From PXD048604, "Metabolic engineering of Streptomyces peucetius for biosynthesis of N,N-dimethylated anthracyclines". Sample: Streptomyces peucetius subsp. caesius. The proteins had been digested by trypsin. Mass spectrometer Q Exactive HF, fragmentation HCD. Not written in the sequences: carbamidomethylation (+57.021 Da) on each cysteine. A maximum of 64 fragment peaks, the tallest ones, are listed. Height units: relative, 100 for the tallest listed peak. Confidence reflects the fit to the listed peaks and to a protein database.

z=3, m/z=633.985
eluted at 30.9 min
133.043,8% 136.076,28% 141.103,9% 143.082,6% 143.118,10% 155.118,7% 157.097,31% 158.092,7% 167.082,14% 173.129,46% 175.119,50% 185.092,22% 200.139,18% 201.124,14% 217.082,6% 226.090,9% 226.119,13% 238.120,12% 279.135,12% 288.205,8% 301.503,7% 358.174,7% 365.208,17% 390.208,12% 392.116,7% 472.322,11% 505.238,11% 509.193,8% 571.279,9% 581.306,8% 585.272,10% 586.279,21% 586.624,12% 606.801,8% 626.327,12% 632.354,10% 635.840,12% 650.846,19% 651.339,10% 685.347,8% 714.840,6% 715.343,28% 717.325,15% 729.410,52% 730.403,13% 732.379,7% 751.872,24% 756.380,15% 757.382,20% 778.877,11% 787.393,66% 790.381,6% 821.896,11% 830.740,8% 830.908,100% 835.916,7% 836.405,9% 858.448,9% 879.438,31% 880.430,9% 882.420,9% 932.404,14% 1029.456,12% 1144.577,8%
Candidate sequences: {"AAPSASDRTGQEPCAILR": 0.99}
Mods: only the fixed ones
Formula: C77H130N26O28S
Calculated monoisotopic mass: 1898.9269 Da
Bonds covered: 12 of 17
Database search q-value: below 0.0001
Precursor neutral mass: 1898.933 Da
Stretches of unproven order: S6-D7, T9-Q11, A15-I16
Ion assignments:
- 133.043: imm C(cam)
- 143.082: b2
- 157.097: PS-CO internal
- 158.092: y1-NH3
- 167.082: PS-H2O internal
- 175.119: y1
- 185.092: PS internal
- 288.205: y2
- 365.208: y6 2+
- 472.322: y4
- 586.279: b12 2+
- 586.624: y16 3+
- 632.354: y5
- 650.846: y11 2+
- 729.410: y6
- 751.872: y13 2+
- 778.877: y14-NH3 2+
- 787.393: y14 2+
- 821.896: y15-H2O 2+
- 830.908: y15 2+
- 858.448: y7
- 879.438: y16 2+
- 1144.577: y10